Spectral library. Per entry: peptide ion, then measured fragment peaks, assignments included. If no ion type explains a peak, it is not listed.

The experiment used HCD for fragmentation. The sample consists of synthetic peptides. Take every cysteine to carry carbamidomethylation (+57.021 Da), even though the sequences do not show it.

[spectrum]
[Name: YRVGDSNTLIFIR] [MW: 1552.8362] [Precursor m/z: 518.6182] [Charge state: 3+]
| Ion m/z | rel_int [%] | ion |
| :--- | :--- | :--- |
| 120.081 | 7 | F immonium |
| 136.075 | 4 | Y immonium |
| 175.119 | 16 | y1 |
| 187.144 | 4 | int(TL-CO) |
| 199.180 | 4 | int(LI-CO) |
| 215.138 | 2 | int(TL) |
| 227.174 | 2 | int(LI) |
| 233.164 | 4 | int(IF-CO) |
| 261.158 | 5 | int(IF) |
| 271.176 | 4 | y2-NH3 |
| 274.679 | 3 | y4 2+ |
| 288.203 | 8 | y2 |
| 303.143 | 5 | b2-NH3 |
| 310.210 | 2 | int(TLI-H2O) |
| 320.170 | 4 | b2 |
| 328.222 | 2 | int(TLI) |
| 418.243 | 4 | y3-NH3 |
| 419.238 | 2 | b3 |
| 435.271 | 58 | y3 |
| 438.204 | 11 | b8-H2O 2+ |
| 447.209 | 9 | b8 2+ |
| 548.355 | 100 | y4 |
| 591.286 | 15 | b5 |
| 660.311 | 4 | b6-H2O |
| 661.438 | 29 | y5 |
| 678.319 | 10 | b6 |
| 762.488 | 8 | y6 |
| 792.362 | 26 | b7 |
| 865.415 | 8 | a8 |
| 875.400 | 14 | b8-H2O |
| 893.410 | 19 | b8 |
| 989.476 | 5 | b9-NH3 |
| 1006.493 | 7 | b9 |
Chance of being right: 99%

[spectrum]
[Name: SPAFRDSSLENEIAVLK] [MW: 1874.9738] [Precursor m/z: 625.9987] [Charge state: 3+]
| Ion m/z | rel_int [%] | ion |
| :--- | :--- | :--- |
| 120.081 | 18 | F immonium |
| 129.102 | 51 | y1-H2O |
| 130.086 | 30 | y1-NH3 |
| 147.113 | 64 | y1 |
| 157.097 | 100 | a2 |
| 185.092 | 57 | b2 |
| 185.165 | 45 | int(VL-CO) |
| 213.160 | 34 | int(VL) |
| 226.083 | 14 | int(EN-H2O) |
| 242.186 | 16 | y2-H2O |
| 244.093 | 31 | int(EN) |
| 256.129 | 24 | b3 |
| 260.197 | 92 | y2 |
| 284.197 | 22 | int(IAV) |
| 357.176 | 24 | int(LEN) |
| 359.265 | 46 | y3 |
| 372.177 | 20 | b7-H2O 2+ |
| 381.182 | 21 | b7 2+ |
| 415.693 | 24 | b8-H2O 2+ |
| 424.697 | 12 | b8 2+ |
| 428.213 | 35 | int(NEIA) |
| 430.302 | 79 | y4 |
| 543.386 | 66 | y5 |
| 667.306 | 28 | b12 2+ |
| 672.431 | 32 | y6 |
| 743.343 | 16 | b7-H2O |
| 761.357 | 39 | b7 |
| 786.472 | 84 | y7 |
| 802.417 | 12 | y14-NH3 2+ |
| 810.937 | 24 | y14 2+ |
| 820.394 | 22 | a8 |
| 830.379 | 40 | b8-H2O |
| 837.939 | 25 | y15-NH3 2+ |
| 846.452 | 73 | y15 2+ |
| 848.390 | 96 | b8 |
| 897.505 | 14 | y8-H2O |
| 898.493 | 16 | y8-NH3 |
| 915.513 | 54 | y8 |
| 933.480 | 30 | a9 |
| 961.474 | 48 | b9 |
| 1090.516 | 30 | b10 |
Chance of being right: 99%

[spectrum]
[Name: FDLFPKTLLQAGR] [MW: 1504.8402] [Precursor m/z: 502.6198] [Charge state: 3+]
| Ion m/z | rel_int [%] | ion |
| :--- | :--- | :--- |
| 120.081 | 100 | F immonium |
| 158.092 | 3 | y1-NH3 |
| 175.119 | 6 | y1 |
| 201.124 | 5 | int(DL-CO) |
| 215.113 | 2 | y2-NH3 |
| 217.132 | 6 | int(FP-CO) |
| 226.154 | 34 | int(PK) |
| 229.118 | 8 | int(DL) |
| 232.140 | 6 | y2 |
| 233.165 | 17 | int(LF-CO) |
| 235.107 | 31 | a2 |
| 245.128 | 3 | int(FP) |
| 261.158 | 5 | int(LF) |
| 263.102 | 44 | b2 |
| 303.177 | 24 | y3 |
| 327.202 | 6 | int(PKT) |
| 348.191 | 2 | a3 |
| 373.223 | 3 | int(FPK) |
| 376.186 | 19 | b3 |
| 413.225 | 5 | y4-H2O |
| 414.209 | 9 | y4-NH3 |
| 431.236 | 40 | y4 |
| 434.772 | 3 | y8-H2O 2+ |
| 435.265 | 3 | y8-NH3 2+ |
| 440.286 | 7 | int(PKTL) |
| 443.777 | 20 | y8 2+ |
| 483.298 | 21 | y9-H2O 2+ |
| 483.793 | 13 | y9-NH3 2+ |
| 492.303 | 98 | y9 2+ |
| 544.318 | 32 | y5 |
| 553.369 | 8 | int(PKTLL) |
| 556.830 | 3 | y10-H2O 2+ |
| 565.836 | 33 | y10 2+ |
| 622.380 | 10 | y11 2+ |
| 657.403 | 23 | y6 |
| 671.385 | 2 | y12-NH3 2+ |
| 679.892 | 22 | y12 2+ |
| 681.429 | 3 | int(PKTLLQ) |
| 740.442 | 7 | y7-H2O |
| 758.451 | 72 | y7 |
| 831.435 | 2 | b7-H2O |
| 849.446 | 4 | b7 |
| 886.546 | 15 | y8 |
| 962.529 | 6 | b8 |
| 966.574 | 2 | y9-NH3 |
| 983.599 | 32 | y9 |
Chance of being right: 99%

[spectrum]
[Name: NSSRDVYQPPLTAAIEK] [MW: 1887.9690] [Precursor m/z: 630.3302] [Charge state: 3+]
| Ion m/z | rel_int [%] | ion |
| :--- | :--- | :--- |
| 129.102 | 13 | y1-H2O |
| 136.076 | 24 | Y immonium |
| 147.113 | 6 | y1 |
| 183.149 | 4 | int(PL-CO) |
| 211.144 | 3 | int(PL) |
| 258.146 | 3 | y2-H2O |
| 292.129 | 6 | int(YQ) |
| 330.160 | 3 | b6 2+ |
| 389.183 | 5 | int(YQP) |
| 402.684 | 3 | b7-H2O 2+ |
| 403.177 | 5 | b7-NH3 2+ |
| 411.693 | 5 | b7 2+ |
| 421.752 | 11 | y8 2+ |
| 454.266 | 3 | int(PLTAA) |
| 466.717 | 5 | b8-H2O 2+ |
| 467.209 | 6 | b8-NH3 2+ |
| 470.279 | 100 | y9 2+ |
| 475.719 | 10 | b8 2+ |
| 524.251 | 3 | b9 2+ |
| 525.305 | 5 | y10-H2O 2+ |
| 531.314 | 3 | y5 |
| 551.319 | 6 | int(PPLTAA) |
| 560.237 | 4 | b5 |
| 624.323 | 8 | precursor-H2O 3+ |
| 632.363 | 10 | y6 |
| 641.303 | 3 | b6-H2O |
| 642.281 | 6 | b6-NH3 |
| 659.311 | 26 | b6 |
| 745.446 | 6 | y7 |
| 822.374 | 38 | b7 |
| 842.500 | 35 | y8 |
| 879.460 | 2 | y16-NH3 2+ |
| 922.434 | 9 | a8 |
| 933.397 | 4 | b8-NH3 |
| 939.552 | 77 | y9 |
| 950.434 | 63 | b8 |
| 1050.590 | 3 | y10-NH3 |
Chance of being right: 99%

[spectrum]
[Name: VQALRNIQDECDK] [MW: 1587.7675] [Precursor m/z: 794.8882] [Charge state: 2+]
| Ion m/z | rel_int [%] | ion |
| :--- | :--- | :--- |
| 129.102 | 29 | y1-H2O |
| 130.085 | 15 | y1-NH3 |
| 133.042 | 13 | C(cam) immonium |
| 147.113 | 35 | y1 |
| 211.106 | 11 | b2-NH3 |
| 228.134 | 44 | b2 |
| 262.139 | 44 | y2 |
| 276.065 | 8 | int(CD) |
| 299.170 | 20 | b3 |
| 404.155 | 10 | y3-H2O |
| 422.170 | 62 | y3 |
| 533.199 | 26 | y4-H2O |
| 551.212 | 57 | y4 |
| 568.355 | 14 | b5 |
| 666.236 | 34 | y5 |
| 681.323 | 15 | y11 2+ |
| 682.403 | 12 | b6 |
| 745.354 | 17 | y12 2+ |
| 776.283 | 9 | y6-H2O |
| 786.384 | 47 | precursor-NH3 2+ |
| 895.542 | 11 | a8 |
| 923.540 | 54 | b8 |
| 1021.418 | 9 | y8 |
| 1038.566 | 100 | b9 |
| 1167.611 | 62 | b10 |
| 1177.537 | 9 | y9 |
| 1290.619 | 13 | y10 |
| 1327.641 | 19 | b11 |
| 1361.648 | 24 | y11 |
| 1442.662 | 40 | b12 |
Chance of being right: 99%

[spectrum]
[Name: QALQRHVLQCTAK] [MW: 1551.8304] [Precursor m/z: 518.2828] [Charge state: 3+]
| Ion m/z | rel_int [%] | ion |
| :--- | :--- | :--- |
| 129.102 | 4 | y1-H2O |
| 130.085 | 1 | y1-NH3 |
| 147.112 | 3 | y1 |
| 367.704 | 1 | b6 2+ |
| 408.726 | 2 | b7-NH3 2+ |
| 417.239 | 1 | b7 2+ |
| 512.280 | 52 | precursor-H2O 3+ |
| 512.610 | 100 | precursor-NH3 3+ |
| 556.802 | 1 | y9 2+ |
| 607.282 | 1 | y5 |
| 620.833 | 1 | y10 2+ |
| 659.843 | 2 | b11-NH3 2+ |
| 668.857 | 1 | y11-NH3 2+ |
| 677.375 | 7 | y11 2+ |
| 694.863 | 2 | b12-H2O 2+ |
| 703.867 | 1 | b12 2+ |
| 712.892 | 5 | y12 2+ |
| 720.367 | 4 | y6 |
Chance of being right: 99%